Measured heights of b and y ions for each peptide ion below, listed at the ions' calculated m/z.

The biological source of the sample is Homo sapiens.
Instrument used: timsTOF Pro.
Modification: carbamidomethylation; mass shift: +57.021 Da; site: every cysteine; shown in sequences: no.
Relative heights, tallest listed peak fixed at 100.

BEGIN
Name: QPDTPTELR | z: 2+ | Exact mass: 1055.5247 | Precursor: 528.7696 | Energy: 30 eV
- (288.203 28%) <y2>
- (341.146 54%) <b3>
- (417.246 27%) <y3>
- (518.293 67%) <y4>
- (615.346 100%) <y5>
- (716.394 34%) <y6>
- (831.421 69%) <y7>
- (928.473 79%) <y8>
END

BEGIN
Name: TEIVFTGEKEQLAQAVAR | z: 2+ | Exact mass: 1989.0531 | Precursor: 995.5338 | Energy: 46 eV
- (246.156 35%) <y2>
- (344.182 100%) <b3>
- (443.250 81%) <b4>
- (544.320 64%) <y5>
- (615.357 81%) <y6>
- (691.366 43%) <b6>
- (748.388 93%) <b7>
- (856.500 41%) <y8>
- (985.543 43%) <y9>
- (1005.525 29%) <b9>
- (1113.637 33%) <y10>
- (1134.568 84%) <b10>
- (1299.702 9%) <y12>
- (1446.747 66%) <b13>
- (1547.818 61%) <y14>
END

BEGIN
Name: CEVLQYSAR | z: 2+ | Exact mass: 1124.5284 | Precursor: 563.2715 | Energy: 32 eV
- (290.081 33%) <b2>
- (333.188 17%) <y3>
- (389.149 11%) <b3>
- (496.251 25%) <y4>
- (502.233 22%) <b4>
- (624.310 72%) <y5>
- (737.394 100%) <y6>
- (793.355 17%) <b6>
- (836.462 34%) <y7>
- (965.505 17%) <y8>
END

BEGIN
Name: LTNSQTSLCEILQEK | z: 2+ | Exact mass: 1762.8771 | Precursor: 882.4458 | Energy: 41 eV
- (329.182 76%) <b3>
- (404.214 93%) <y3>
- (517.298 100%) <y4>
- (544.273 58%) <b5>
- (630.382 96%) <y5>
- (645.320 82%) <b6>
- (732.352 64%) <b7>
- (919.455 79%) <y7>
- (1005.467 89%) <b9>
- (1032.539 30%) <y8>
- (1119.571 55%) <y9>
- (1220.619 73%) <y10>
END

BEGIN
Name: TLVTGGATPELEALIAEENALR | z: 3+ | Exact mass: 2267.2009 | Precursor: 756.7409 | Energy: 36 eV
- (473.283 38%) <y4>
- (600.335 48%) <b7>
- (602.326 60%) <y5>
- (701.383 37%) <b8>
- (731.368 48%) <y6>
- (802.405 49%) <y7>
- (915.489 41%) <y8>
- (927.478 73%) <b10>
- (927.484 34%) <y18^2>
- (1027.542 100%) <y20^2>
- (1028.573 27%) <y9>
- (1040.562 40%) <b11>
- (1084.084 5%) <y21^2>
- (1099.611 28%) <y10>
- (1169.605 13%) <b12>
- (1240.642 20%) <b13>
- (1567.833 29%) <y14>
END

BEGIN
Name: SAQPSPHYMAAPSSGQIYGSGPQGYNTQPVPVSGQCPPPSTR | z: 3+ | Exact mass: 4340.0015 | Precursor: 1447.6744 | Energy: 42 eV
- (557.304 100%) <y5>
- (814.388 64%) <y7>
- (942.446 64%) <y8>
- (1070.472 60%) <b10>
- (1086.494 35%) <b22^2>
- (1368.111 49%) <b27^2>
END

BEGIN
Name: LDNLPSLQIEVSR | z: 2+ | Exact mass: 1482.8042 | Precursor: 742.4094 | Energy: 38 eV
- (343.161 49%) <b3>
- (456.245 38%) <b4>
- (553.298 37%) <b5>
- (640.330 49%) <b6>
- (731.405 17%) <y6>
- (753.414 27%) <b7>
- (881.473 41%) <b8>
- (1028.573 100%) <y9>
END

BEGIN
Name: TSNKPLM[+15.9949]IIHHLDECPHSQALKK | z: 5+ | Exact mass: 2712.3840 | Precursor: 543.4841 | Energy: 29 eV
- (275.208 100%) <y2>
- (454.769 96%) <y8^2>
- (528.278 23%) <b5>
- (534.785 55%) <y9^2>
- (587.388 34%) <y5>
- (599.306 63%) <y10^2>
- (641.362 23%) <b6>
- (656.819 55%) <y11^2>
- (674.420 61%) <y6>
- (713.361 84%) <y12^2>
- (781.891 62%) <y13^2>
- (811.478 47%) <y7>
- (850.420 96%) <y14^2>
- (908.531 28%) <y8>
- (963.504 74%) <y16^2>
- (1093.564 33%) <y18^2>
- (1312.631 12%) <y11>
END

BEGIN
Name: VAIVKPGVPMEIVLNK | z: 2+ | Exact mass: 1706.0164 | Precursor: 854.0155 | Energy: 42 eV
- (261.156 24%) <y2>
- (284.197 32%) <b3>
- (374.240 27%) <y3>
- (383.265 48%) <b4>
- (473.308 22%) <y4>
- (511.360 20%) <b5>
- (586.392 16%) <y5>
- (608.413 12%) <b6>
- (665.434 26%) <b7>
- (715.435 9%) <y6>
- (764.503 22%) <b8>
- (861.556 28%) <b9>
- (943.528 21%) <y8>
- (1042.597 24%) <y9>
- (1099.618 31%) <y10>
- (1121.639 12%) <b11>
- (1196.671 100%) <y11>
- (1234.723 9%) <b12>
- (1324.766 22%) <y12>
- (1333.791 18%) <b13>
- (1446.875 18%) <b14>
END

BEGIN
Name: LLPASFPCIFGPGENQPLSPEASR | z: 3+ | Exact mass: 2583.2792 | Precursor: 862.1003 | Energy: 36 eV
- (428.730 64%) <y8^2>
- (462.231 65%) <y4>
- (482.297 50%) <b5>
- (549.781 75%) <y10^2>
- (559.283 43%) <y5>
- (629.366 55%) <b6>
- (646.315 46%) <y6>
- (691.339 79%) <y13^2>
- (719.850 58%) <y14^2>
- (726.419 39%) <b7>
- (759.400 34%) <y7>
- (793.384 43%) <y15^2>
- (856.452 100%) <y8>
- (886.449 18%) <b8>
- (978.468 32%) <y18^2>
- (984.511 36%) <y9>
- (999.533 26%) <b9>
- (1052.002 42%) <y19^2>
- (1098.554 51%) <y10>
- (1146.602 47%) <b10>
- (1179.563 40%) <y22^2>
- (1381.671 38%) <y13>
- (1585.760 40%) <y15>
END

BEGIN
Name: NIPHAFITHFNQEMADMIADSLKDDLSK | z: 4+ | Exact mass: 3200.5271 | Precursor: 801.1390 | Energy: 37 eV
- (453.251 100%) <y8^2>
- (462.246 36%) <b4>
- (462.256 74%) <y4>
- (546.283 93%) <y10^2>
- (577.283 63%) <y5>
- (668.345 64%) <y12^2>
- (705.378 54%) <y6>
- (818.462 53%) <y7>
- (840.901 80%) <b14^2>
- (876.420 63%) <b15^2>
- (891.418 43%) <y16^2>
- (905.494 47%) <y8>
- (933.933 74%) <b16^2>
- (999.453 44%) <b17^2>
- (1012.469 55%) <y18^2>
- (1020.521 33%) <y9>
- (1086.003 58%) <y19^2>
- (1091.558 34%) <y10>
- (1204.642 7%) <y11>
- (1261.599 55%) <y22^2>
END

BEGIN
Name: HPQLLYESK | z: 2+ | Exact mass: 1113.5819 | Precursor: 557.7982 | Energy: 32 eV
- (363.178 74%) <b3>
- (363.187 29%) <y3>
- (476.262 100%) <b4>
- (526.251 45%) <y4>
- (589.346 49%) <b5>
- (639.335 30%) <y5>
- (752.409 55%) <b6>
- (752.419 36%) <y6>
- (880.477 4%) <y7>
- (881.452 51%) <b7>
- (968.484 36%) <b8>
- (977.530 69%) <y8>
END

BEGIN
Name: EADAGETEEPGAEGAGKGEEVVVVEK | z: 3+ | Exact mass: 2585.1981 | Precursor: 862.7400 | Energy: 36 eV
- (316.114 42%) <b3>
- (375.224 45%) <y3>
- (387.151 46%) <b4>
- (444.173 46%) <b5>
- (573.215 68%) <b6>
- (586.830 100%) <y11^2>
- (674.263 17%) <b7>
- (779.410 49%) <y16^2>
- (801.472 28%) <y7>
- (827.936 64%) <y17^2>
- (892.457 52%) <y18^2>
- (932.348 50%) <b9>
- (956.979 40%) <y19^2>
- (987.536 43%) <y9>
- (1007.502 57%) <y20^2>
- (1072.024 45%) <y21^2>
- (1100.534 54%) <y22^2>
- (1106.498 41%) <b23^2>
- (1193.566 36%) <y24^2>
END

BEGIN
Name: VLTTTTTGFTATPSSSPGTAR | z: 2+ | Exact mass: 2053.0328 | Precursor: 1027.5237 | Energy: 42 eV
- (246.156 71%) <y2>
- (501.278 74%) <y5>
- (588.310 28%) <y6>
- (617.350 93%) <b6>
- (675.342 100%) <y7>
- (762.374 70%) <y8>
- (859.427 54%) <y9>
- (960.474 39%) <y10>
- (1031.512 31%) <y11>
- (1132.559 46%) <y12>
- (1195.620 74%) <b12>
- (1279.628 7%) <y13>
- (1336.649 65%) <y14>
- (1437.697 54%) <y15>
- (1639.792 28%) <y17>
END